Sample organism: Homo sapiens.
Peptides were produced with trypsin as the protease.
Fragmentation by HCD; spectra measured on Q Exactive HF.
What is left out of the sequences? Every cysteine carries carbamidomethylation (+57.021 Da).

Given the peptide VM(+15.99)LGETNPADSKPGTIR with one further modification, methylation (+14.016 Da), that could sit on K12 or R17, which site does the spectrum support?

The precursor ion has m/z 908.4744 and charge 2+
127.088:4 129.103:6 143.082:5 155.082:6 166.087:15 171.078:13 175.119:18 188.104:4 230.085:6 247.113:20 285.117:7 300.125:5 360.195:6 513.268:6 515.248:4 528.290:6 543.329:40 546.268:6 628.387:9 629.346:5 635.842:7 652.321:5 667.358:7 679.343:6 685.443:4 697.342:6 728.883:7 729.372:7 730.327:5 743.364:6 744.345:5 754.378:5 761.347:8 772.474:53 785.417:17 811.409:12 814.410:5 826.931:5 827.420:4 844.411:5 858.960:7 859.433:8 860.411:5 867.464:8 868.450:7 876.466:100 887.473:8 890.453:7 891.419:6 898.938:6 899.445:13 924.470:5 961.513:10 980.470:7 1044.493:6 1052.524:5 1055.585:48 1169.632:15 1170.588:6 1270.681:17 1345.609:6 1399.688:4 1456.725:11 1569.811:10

The site of modification is K12; the peptide is VM(+15.99)LGETNPADSK(+14.02)PGTIR. A fit to y(1) at 175.119 and y(5) at 543.329 is obtained with K12 and not with R17.

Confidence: 90%
Annotated peaks:
- 876.466: precursor-CH4SO²⁺
- 772.474: y(7)
- 1055.585: y(10)
- 543.329: y(5)
- 247.113: b(2)
- 175.119: y(1)
- 785.417: y(15)²⁺
- 1270.681: y(12)
- 1169.632: y(11)
- 899.445: precursor-H2O²⁺
- 1456.725: y(14)
- 1569.811: y(15)
- 761.347: b(7)
- 635.842: y(12)²⁺
- 728.883: y(14)²⁺
- 980.470: b(10)-CH4SO
- 360.195: b(3)
- 546.268: b(5)
- 513.268: int PADSK(+14.02)
- 155.082: int PG
- 528.290: y(10)²⁺
- 127.088: int PG-CO
- 685.443: y(6)